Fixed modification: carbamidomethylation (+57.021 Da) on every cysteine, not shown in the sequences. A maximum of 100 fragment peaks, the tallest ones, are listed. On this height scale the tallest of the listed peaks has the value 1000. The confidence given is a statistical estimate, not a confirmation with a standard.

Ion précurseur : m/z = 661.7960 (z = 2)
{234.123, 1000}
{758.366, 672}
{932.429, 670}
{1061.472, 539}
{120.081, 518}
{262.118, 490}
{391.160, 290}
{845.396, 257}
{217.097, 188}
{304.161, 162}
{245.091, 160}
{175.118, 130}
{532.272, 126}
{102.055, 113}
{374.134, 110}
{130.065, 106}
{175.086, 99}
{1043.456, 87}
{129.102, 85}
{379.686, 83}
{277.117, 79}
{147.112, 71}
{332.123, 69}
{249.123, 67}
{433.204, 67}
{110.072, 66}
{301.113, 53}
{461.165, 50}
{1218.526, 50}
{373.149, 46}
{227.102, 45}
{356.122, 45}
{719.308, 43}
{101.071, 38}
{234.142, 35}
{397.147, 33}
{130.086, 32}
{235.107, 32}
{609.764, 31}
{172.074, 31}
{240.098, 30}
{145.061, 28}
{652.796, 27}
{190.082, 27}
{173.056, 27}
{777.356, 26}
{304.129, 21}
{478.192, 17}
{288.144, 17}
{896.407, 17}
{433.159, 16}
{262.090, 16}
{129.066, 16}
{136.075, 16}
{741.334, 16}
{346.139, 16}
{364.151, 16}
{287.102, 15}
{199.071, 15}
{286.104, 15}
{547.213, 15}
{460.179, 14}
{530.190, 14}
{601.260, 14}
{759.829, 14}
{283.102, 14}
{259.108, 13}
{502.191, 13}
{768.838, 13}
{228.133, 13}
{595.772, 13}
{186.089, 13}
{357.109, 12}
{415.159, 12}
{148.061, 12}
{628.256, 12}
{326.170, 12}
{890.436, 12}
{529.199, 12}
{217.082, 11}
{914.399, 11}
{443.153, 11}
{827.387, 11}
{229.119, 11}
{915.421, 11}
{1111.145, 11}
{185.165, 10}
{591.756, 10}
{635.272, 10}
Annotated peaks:
mz,ion
175.118,y1
304.161,y2
433.204,y3
532.272,y4
758.366,y6
379.686,y6++
845.396,y7
932.429,y8
1061.472,y9
262.118,b2
391.160,b3
478.192,b4
741.334,y6-NH3
827.387,y7-H2O
1043.456,y9-H2O
595.772,y10-H2O++
245.091,b2-NH3
373.149,b3-H2O
374.134,b3-NH3
460.179,b4-H2O
461.165,b4-NH3
547.213,b5-H2O
234.123,a2
652.796,precursor-H2O++
199.071,internal ES-H2O
217.082,internal ES
227.102,internal PE
229.119,internal EV
249.123,internal FE-CO
259.108,internal FE-H2O
277.117,internal FE
326.170,internal PEV
346.139,internal FES-H2O
364.151,internal FES
102.055,imm E
120.081,imm F
Putative IDs:
1) NFESSPEVEER	high, 99%
Modified residues: none
Elemental formula: C55H83N15O23
Calculated monoisotopic mass: 1321.5786 Da
Precursor mass error: -0.9 ppm
Matched intensity: 78%
Measured neutral mass: 1321.577 Da
Order taken from the database: N1-F2, P6-E7

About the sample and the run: The analysed material came from Homo sapiens. The sample: strain: K562; treatment: none (nuclear proteome); extract: nuclear extract, FASP digest; method: label-free, SAX fractionation; fraction: SAX pH 4. Fragmentation method: HCD.